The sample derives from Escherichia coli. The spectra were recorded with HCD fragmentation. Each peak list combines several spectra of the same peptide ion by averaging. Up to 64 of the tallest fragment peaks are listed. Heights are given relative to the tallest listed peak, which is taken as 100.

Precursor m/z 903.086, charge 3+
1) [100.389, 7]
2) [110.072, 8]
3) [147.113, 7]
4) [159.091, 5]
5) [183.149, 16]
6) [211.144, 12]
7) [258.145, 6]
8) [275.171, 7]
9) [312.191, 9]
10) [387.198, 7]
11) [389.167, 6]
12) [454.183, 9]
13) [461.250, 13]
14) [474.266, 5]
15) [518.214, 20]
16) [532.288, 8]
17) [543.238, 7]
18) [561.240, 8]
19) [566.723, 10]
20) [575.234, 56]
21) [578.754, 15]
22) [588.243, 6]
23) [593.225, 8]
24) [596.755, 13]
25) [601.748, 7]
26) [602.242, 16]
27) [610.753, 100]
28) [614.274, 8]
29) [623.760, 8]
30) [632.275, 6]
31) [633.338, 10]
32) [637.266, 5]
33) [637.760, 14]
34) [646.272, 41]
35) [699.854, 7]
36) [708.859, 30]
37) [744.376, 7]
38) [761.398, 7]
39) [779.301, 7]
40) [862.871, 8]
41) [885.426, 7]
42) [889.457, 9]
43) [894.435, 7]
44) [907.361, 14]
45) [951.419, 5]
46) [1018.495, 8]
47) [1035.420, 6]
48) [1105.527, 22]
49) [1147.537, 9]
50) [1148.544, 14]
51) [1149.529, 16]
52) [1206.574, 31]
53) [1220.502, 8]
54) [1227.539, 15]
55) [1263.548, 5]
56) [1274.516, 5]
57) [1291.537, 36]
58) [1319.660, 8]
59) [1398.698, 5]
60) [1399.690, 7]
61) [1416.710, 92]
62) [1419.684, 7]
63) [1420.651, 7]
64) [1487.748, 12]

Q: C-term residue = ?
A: Residue: lysine (K).

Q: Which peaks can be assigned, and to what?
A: {"147.113": "y1", "275.171": "y2", "461.250": "y3", "532.288": "y4", "633.338": "y5", "761.398": "y6", "889.457": "y7", "1018.495": "y8", "1105.527": "y9", "1206.574": "y10", "1319.660": "y11", "1416.710": "y12", "708.859": "y12++", "1487.748": "y13", "744.376": "y13++", "389.167": "b4", "593.225": "b6", "779.301": "b7", "907.361": "b8", "454.183": "b8++", "1035.420": "b9", "518.214": "b9++", "575.234": "b10++", "1220.502": "b11", "610.753": "b11++", "1291.537": "b12", "646.272": "b12++", "258.145": "y2-NH3", "1398.698": "y12-H2O", "1399.690": "y12-NH3", "699.854": "y12-H2O++", "566.723": "b10-NH3++", "601.748": "b11-H2O++", "602.242": "b11-NH3++", "1227.539": "b12-CH4SO", "1274.516": "b12-NH3", "637.266": "b12-H2O++", "637.760": "b12-NH3++", "1263.548": "a12", "183.149": "internal PL-CO", "211.144": "internal PL", "312.191": "internal PLT", "110.072": "imm. H", "159.091": "imm. W"}

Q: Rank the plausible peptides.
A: HGGHGM[Oxidation]WQQNAAPLTSEQQTAWQK
Reliability: very high, 99%